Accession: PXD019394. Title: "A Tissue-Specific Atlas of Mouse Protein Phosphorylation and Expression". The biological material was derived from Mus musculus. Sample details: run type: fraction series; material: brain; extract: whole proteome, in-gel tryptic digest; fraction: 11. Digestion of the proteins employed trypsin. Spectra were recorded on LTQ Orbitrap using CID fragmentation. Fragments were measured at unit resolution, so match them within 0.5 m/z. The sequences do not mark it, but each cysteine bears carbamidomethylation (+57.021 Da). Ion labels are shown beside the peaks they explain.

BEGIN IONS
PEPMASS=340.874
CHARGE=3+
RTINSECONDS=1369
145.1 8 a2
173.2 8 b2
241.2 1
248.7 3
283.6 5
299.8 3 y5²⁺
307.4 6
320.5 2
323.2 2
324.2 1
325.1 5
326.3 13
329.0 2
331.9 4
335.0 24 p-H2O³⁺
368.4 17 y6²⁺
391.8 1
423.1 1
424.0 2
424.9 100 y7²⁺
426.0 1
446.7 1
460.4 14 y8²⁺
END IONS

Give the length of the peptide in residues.
The peptide has 9 residues.

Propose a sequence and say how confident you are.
{"TALHGLRPR": "98%"}

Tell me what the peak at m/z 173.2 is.
m/z 173.2 is due to b2, that is, the first 2 residues (TA), charge 1+.

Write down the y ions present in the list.
y5, y6, y7 and y8.

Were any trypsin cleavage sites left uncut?
Missed sites: 0.

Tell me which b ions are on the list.
b2.